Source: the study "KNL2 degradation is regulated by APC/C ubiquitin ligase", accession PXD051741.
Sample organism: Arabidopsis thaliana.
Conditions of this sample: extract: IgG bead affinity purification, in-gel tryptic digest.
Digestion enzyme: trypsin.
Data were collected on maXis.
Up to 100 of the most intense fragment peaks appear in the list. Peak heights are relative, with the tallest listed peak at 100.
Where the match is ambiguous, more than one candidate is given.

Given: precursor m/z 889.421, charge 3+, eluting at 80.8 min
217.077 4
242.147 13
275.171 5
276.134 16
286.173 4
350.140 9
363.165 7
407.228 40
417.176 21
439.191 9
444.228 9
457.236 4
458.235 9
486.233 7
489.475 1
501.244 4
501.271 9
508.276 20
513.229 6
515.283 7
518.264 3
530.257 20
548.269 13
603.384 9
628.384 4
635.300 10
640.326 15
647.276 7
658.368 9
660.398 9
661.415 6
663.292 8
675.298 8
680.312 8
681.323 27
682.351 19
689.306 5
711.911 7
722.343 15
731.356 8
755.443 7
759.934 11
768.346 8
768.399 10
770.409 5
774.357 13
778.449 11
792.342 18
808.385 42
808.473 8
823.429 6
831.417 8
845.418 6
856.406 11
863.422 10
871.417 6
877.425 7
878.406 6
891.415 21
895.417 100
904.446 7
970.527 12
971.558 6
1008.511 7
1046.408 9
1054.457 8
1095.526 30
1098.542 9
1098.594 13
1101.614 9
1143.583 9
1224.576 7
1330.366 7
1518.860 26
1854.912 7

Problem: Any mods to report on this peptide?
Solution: The answer is no.

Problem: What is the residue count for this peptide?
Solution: It contains 23 residues.

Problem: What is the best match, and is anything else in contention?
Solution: GFETLDEVYFQLESLSQGDTPYK (0.99)

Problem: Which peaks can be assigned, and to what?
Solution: 895.417 (y8); 808.385 (y7); 407.228 (y3); 1095.526 (y10); 417.176 (b4-H2O); 891.415 (b8); 508.276 (y4); 530.257 (b5-H2O); 792.342 (b7); 276.134 (FQ internal); 548.269 (b5); 242.147 (QL internal); 635.300 (a6); 680.312 (y6); 663.292 (b6); 1054.457 (b9); 1008.511 (y9); 1224.576 (y11); 878.406 (y8-NH3); 518.264 (FQLE internal)

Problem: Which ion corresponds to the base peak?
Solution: m/z 895.417, ion y8, the last 8 residues (SQGDTPYK), charge 1+.

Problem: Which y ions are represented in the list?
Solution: y3, y4, y6, y7, y8, y9, y10 and y11.

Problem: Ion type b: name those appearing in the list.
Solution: b5, b6, b7, b8 and b9.

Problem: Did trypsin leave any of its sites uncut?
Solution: Missed cleavages: none.